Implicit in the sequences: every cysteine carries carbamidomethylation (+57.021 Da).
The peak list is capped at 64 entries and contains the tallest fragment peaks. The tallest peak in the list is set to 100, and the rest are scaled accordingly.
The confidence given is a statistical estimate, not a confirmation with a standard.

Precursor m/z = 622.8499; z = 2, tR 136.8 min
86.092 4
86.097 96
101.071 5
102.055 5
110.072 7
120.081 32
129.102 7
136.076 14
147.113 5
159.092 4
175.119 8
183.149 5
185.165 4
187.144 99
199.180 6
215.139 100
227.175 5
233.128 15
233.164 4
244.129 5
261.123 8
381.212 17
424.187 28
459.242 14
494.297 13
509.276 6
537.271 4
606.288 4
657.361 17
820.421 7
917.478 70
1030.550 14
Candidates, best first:
- TLIPYYISFK - 0.99
Modified residues: none; Elemental formula: C63H93N11O15; Calculated monoisotopic mass: 1243.6853 Da; Intensity explained: 90%; Backbone bonds with an ion: 7 of 9; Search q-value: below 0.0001; Protein's organism: Mus musculus; Neutral mass: 1243.685 Da
Annotation: 86.097 (immonium L/I), 120.081 (immonium F), 129.102 (y(1)-H2O), 136.076 (immonium Y), 147.113 (y(1)), 187.144 (a(2)), 199.180 (internal LI-CO), 215.139 (b(2)), 227.175 (internal LI), 233.128 (internal PY-CO), 261.123 (internal PY), 381.212 (y(3)), 424.187 (internal PYY), 459.242 (y(7)++), 494.297 (y(4)), 537.271 (internal IPYY), 657.361 (y(5)), 820.421 (y(6)), 917.478 (y(7)), 1030.550 (y(8))

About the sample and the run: Species of origin: Mus musculus. Recorded for this sample: material: inferior vena cava tissue; time: postoperative day 7. The peptides result from digestion with trypsin. MS instrument: Q Exactive HF.